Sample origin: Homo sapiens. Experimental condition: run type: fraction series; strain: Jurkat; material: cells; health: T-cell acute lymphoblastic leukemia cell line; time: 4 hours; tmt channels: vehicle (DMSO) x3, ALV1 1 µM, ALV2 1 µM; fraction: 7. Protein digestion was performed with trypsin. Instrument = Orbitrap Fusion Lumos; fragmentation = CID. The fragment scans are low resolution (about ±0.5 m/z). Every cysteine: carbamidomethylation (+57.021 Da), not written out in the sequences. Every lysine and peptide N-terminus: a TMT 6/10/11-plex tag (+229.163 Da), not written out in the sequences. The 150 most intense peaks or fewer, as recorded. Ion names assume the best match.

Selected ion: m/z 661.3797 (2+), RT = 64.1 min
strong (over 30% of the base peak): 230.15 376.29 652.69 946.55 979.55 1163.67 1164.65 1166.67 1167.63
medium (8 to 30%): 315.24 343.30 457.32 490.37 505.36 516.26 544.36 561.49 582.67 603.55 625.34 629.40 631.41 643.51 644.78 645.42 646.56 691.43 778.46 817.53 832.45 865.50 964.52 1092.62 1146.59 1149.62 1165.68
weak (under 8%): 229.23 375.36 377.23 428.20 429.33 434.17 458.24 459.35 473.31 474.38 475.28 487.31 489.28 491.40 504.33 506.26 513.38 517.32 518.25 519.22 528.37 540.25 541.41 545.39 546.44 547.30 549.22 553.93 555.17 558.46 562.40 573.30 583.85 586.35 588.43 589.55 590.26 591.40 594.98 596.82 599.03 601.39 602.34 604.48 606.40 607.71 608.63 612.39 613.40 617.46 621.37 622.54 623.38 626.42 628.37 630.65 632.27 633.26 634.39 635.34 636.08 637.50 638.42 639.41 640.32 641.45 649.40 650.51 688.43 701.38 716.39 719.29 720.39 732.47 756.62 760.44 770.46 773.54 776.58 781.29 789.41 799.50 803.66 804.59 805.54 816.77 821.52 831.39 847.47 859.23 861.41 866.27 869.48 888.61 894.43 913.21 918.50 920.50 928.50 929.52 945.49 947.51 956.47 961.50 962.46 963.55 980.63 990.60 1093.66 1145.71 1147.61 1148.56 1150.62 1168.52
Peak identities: 376.29 (y1+ +K), 505.36 (y2+ +E), 691.43 (y3+ +W), 778.46 (y4+ +S), 865.50 (y5+ +S), 979.55 (y6+ +N), 490.37 (y6++), 343.30 (b1+ +I), 457.32 (b2+ +N), 544.36 (b3+ +S), 631.41 (b4+ +S), 817.53 (b5+ +W), 946.55 (b6+ +E), 487.31 (y2-H2O+), 760.44 (y4-H2O+), 847.47 (y5-H2O+), 961.50 (y6-H2O+), 613.40 (b4-H2O+), 799.50 (b5-H2O+), 928.50 (b6-H2O+), 315.24 (a1+), 516.26 (a3+), 652.69 (prec-H2O++), 377.23 (y1+ M+1), 458.24 (b2+ M+1), 506.26 (y2+ M+1), 545.39 (b3+ M+1), 632.27 (b4+ M+1), 947.51 (b6+ M+1), 980.63 (y6+ M+1)
Candidates, best first:
1. INSSWEK: 0.99
Precursor mass error: +0.4 ppm
Bonds covered: 6 of 6
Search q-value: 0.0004
Protein's organism: Homo sapiens